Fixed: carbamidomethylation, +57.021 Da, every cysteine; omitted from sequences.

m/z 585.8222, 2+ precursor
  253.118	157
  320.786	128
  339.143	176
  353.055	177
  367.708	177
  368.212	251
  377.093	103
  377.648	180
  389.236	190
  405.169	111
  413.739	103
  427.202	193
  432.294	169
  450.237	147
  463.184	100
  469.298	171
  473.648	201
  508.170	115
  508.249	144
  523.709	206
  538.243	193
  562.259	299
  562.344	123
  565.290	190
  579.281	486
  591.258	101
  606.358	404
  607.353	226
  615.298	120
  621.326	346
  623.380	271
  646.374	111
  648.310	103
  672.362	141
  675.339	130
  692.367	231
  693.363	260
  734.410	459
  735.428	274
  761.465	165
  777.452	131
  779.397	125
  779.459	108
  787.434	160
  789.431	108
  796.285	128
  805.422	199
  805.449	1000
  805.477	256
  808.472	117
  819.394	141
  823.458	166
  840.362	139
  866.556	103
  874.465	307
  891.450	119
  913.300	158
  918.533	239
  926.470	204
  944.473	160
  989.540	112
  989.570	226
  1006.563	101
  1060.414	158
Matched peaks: y_2 (253.118), y_5 (565.290), y_8 (944.473), b_4 (469.298), b_5 (606.358), b_6 (734.410), b_6 2+ (367.708), b_7 (805.449), b_8 (918.533), y_8-H2O (926.470), b_7-H2O (787.434), a_7 (777.452), int. IEHQ (508.249)
Call: LLIEHQAISF
P(correct): 98%
Modified residues: none
Formula: C55H87N13O15
Calculated mass: 1169.6445 Da
Intensity explained: 29%
Bond coverage: 6 of 9
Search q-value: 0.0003
Residues the ladder does not order: I3-E4, S9-F10

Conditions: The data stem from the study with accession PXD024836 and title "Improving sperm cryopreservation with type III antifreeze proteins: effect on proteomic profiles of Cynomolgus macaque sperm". Proteins were proteolysed with trypsin. These spectra were measured on timsTOF Pro.